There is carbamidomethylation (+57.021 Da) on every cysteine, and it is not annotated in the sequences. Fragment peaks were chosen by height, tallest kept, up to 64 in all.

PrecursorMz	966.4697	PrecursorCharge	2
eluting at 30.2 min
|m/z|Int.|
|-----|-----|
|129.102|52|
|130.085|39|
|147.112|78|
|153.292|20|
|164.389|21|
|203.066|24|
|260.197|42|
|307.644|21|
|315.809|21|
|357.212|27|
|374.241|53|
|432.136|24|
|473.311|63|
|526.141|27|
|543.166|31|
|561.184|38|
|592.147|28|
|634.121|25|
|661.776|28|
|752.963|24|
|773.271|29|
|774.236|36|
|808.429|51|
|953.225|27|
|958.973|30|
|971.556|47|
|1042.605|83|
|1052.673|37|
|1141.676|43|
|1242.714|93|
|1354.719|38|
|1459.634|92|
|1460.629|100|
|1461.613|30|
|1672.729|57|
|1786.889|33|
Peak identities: 147.112 = y1 +K, 260.197 = y2 +I, 374.241 = y3 +N, 473.311 = y4 +V, 971.556 = y8, 1042.605 = y9 +A, 1141.676 = y10 +V, 1242.714 = y11 +T, 203.066 = b2 +SD, 432.136 = b4 +DN, 561.184 = b5 +E, 1459.634 = b13, 1672.729 = b15 +VN, 129.102 = y1-H2O, 130.085 = y1-NH3, 357.212 = y3-NH3, 1354.719 = y12-NH3, 543.166 = b5-H2O, 773.271 = b7-H2O, 774.236 = b7-NH3, 1460.629 = b13 iso1
Peptide: SDDNEETVANRLDVNIK
Confidence: 0.99
Chemical formula: C78H130N24O33
Explained intensity: 72%
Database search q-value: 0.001
Precursor neutral mass: 1930.925 Da
Order not fixed by the main ion series: S1-D2, D3-N4, N10-D13

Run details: The proteins were cleaved with trypsin. Acquisition details: instrument Q Exactive HF, fragmentation HCD.